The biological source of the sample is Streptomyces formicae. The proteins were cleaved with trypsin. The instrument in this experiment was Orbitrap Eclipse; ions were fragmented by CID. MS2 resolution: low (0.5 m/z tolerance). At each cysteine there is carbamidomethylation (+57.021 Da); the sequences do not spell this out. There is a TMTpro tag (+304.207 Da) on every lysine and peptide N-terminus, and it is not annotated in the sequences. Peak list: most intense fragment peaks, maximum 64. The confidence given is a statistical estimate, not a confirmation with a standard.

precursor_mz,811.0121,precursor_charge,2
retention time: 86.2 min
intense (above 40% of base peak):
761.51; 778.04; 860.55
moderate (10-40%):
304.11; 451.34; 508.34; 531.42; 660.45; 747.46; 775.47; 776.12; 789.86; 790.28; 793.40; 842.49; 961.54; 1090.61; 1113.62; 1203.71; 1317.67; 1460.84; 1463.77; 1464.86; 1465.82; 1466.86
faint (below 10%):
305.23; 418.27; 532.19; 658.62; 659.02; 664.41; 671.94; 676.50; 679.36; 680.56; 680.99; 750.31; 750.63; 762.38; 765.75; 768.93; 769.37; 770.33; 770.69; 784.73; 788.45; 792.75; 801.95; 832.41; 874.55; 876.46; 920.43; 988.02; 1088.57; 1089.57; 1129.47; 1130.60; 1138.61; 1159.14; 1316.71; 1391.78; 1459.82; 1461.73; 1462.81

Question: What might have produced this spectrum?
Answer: {"LLESLPGVGK": "99%"}

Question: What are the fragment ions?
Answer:
- b1, 418.27
- y1, 451.34
- y2, 508.34
- b2, 531.42
- b3, 660.45
- y4, 664.41
- b4, 747.46
- y5, 761.51
- y5 13C, 762.38
- parent-H2O^2, 801.95
- b5-H2O, 842.49
- b5, 860.55
- y6, 874.55
- y7, 961.54
- y8, 1090.61
- b8, 1113.62
- y9, 1203.71

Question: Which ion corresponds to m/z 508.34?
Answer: m/z 508.34 is assigned as y2, that is, the last 2 residues (GK), charge 1+.

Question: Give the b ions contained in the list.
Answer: b1, b2, b3, b4, b5 and b8.

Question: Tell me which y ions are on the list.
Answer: y1, y2, y4, y5, y6, y7, y8 and y9.

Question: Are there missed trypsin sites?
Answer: No site was missed.